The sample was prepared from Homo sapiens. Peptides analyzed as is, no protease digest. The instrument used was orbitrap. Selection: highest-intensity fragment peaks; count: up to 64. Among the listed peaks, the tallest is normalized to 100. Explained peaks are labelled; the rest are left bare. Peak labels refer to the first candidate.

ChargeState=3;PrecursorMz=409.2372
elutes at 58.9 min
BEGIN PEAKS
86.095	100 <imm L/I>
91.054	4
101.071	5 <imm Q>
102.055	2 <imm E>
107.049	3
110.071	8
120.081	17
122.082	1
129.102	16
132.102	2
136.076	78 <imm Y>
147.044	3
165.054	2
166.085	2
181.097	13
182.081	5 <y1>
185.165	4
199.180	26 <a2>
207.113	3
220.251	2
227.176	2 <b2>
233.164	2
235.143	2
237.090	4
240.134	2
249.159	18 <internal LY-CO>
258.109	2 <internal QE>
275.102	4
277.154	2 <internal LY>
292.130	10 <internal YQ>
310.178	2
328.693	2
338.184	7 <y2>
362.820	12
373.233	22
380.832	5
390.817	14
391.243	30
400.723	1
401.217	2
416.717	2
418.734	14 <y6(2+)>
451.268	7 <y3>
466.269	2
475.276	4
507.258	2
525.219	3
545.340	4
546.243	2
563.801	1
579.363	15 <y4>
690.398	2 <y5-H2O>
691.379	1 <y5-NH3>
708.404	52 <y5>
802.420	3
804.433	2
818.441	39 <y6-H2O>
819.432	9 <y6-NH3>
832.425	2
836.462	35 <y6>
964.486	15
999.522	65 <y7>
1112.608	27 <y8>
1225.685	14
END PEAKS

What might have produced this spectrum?
LLYQEKIRY
Confidence: very high

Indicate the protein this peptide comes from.
ATP-dependent RNA helicase DHX29 (DHX29, Q7Z478), residues 1271 to 1279.

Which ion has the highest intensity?
m/z 86.095 = imm L/I; the immonium ion of leucine or isoleucine.

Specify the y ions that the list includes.
y1, y2, y3, y4, y5, y6, y7 and y8.